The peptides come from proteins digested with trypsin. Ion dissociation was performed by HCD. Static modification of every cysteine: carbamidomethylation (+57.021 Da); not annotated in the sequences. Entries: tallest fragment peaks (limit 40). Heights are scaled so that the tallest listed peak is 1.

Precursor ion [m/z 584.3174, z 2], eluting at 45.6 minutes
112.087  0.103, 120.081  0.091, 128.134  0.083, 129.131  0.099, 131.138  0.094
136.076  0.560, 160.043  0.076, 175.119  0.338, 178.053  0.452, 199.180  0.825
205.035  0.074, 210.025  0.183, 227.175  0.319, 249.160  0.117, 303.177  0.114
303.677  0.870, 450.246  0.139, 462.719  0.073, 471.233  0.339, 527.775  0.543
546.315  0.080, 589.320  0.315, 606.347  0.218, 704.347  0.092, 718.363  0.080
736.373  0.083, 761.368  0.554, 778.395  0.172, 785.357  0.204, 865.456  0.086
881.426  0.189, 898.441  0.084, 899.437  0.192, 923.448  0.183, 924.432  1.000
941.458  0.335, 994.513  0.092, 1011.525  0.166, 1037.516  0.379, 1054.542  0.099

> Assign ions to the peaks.
y1 = 175.119, y2 = 303.177, y4 = 606.347, y4(2+) = 303.677, y6 = 778.395, y7 = 941.458, y7(2+) = 471.233, y8 = 1054.542, y8(2+) = 527.775, b2 = 227.175, b7 = 865.456, y4-NH3 = 589.320, y5-NH3 = 704.347, y6-NH3 = 761.368, y7-H2O = 923.448, y7-NH3 = 924.432, y7-NH3(2+) = 462.719, y8-NH3 = 1037.516, a2 = 199.180, R-NH3 immonium = 112.087, F immonium = 120.081, Y immonium = 136.076

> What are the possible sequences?
ILYGDFRQR
Conf.: 99%

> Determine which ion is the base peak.
The ion y7-NH3 accounts for m/z 924.432: the last 7 residues (YGDFRQR), charge 1+ after loss of ammonia.

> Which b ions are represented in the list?
b2 and b7.